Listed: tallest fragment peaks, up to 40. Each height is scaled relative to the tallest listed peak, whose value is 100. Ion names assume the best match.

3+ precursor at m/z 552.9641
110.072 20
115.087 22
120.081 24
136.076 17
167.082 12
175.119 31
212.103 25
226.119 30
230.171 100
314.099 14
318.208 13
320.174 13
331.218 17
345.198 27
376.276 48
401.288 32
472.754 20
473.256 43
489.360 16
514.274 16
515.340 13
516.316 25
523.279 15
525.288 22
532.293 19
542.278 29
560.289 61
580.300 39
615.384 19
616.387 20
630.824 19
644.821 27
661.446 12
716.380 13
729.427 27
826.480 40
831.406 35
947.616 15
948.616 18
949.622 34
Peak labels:
175.119: y1
230.171: whole tag
345.198: b1
401.288: y3
473.256: b2
516.316: y4
532.293: a3
542.278: b3-H2O
560.289: b3
615.384: y5
716.380: b5
729.427: y6
826.480: y7
831.406: b6
Best hit: (+229.16)-N(+0.98)QSVGDPNVDLIR (98%)
Modifications: a TMT 6/10/11-plex tag on the N-terminus and deamidation on N1
Calculated monoisotopic mass: 1655.8682 Da
Mass error: +1.4 ppm
Matched intensity: 48%

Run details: The sample under study is from Mus musculus. The study examines signaling changes underlying beta-cell dysfunction in obese diabetic db/db mice and their recovery toward a normal phenotype when moved from a hyperglycemic to a euglycemic environment. Pancreatic islets from db/db and wild-type mice were profiled by TMT-based quantitative phosphoproteomics and sialylated N-glycopeptide proteomics. Sample conditions: strain: C57BL/6J; material: pancreatic islets.